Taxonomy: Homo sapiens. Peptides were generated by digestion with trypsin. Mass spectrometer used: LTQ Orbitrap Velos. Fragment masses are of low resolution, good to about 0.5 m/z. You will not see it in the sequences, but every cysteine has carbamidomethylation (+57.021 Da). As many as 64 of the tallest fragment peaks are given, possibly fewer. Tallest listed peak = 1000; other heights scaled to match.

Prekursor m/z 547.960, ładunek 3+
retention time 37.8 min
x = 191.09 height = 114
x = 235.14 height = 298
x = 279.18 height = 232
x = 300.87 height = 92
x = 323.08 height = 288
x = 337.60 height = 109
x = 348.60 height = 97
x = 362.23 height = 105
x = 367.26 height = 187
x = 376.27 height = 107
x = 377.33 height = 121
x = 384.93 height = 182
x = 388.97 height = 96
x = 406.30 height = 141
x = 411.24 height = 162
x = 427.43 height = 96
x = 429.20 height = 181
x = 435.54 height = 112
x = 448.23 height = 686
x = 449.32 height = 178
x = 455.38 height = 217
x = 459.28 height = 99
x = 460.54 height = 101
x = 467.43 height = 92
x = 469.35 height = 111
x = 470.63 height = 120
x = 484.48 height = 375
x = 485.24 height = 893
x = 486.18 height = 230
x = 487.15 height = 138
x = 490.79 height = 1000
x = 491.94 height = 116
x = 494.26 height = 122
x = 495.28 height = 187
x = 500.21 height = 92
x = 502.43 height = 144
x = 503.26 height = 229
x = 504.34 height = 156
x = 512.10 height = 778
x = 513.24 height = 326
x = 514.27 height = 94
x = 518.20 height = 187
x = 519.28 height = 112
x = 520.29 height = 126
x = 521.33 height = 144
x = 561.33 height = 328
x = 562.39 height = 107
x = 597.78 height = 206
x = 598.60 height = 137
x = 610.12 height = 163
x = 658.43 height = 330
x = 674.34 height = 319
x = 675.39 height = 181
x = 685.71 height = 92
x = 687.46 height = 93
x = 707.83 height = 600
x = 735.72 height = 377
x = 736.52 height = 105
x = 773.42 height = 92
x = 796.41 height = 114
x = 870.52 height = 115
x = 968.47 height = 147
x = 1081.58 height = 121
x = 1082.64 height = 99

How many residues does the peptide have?
Its length is 17 residues.

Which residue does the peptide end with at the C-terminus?
Lysine (K).

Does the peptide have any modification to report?
Yes. Mods: oxidation on M16.

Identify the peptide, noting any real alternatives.
GDPGPPGPPPVILPGM(+15.99)K (0.98)

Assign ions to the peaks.
485.24 b11 2+
448.23 y4
735.72 y15 2+
484.48 y9 2+
658.43 y13 2+
561.33 y5
674.34 y6
503.26 b6-H2O
597.78 b13 2+
449.32 y4 isotope
610.12 y12 2+
968.47 b11
521.33 b6
1081.58 b12
870.52 y8
435.54 b10 2+ or y8 2+
562.39 y5 isotope
1082.64 b12 isotope
773.42 y7

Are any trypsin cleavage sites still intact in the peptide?
No missed sites.

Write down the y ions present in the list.
y4, y5, y6, y7, y8, y9, y12, y13 and y15.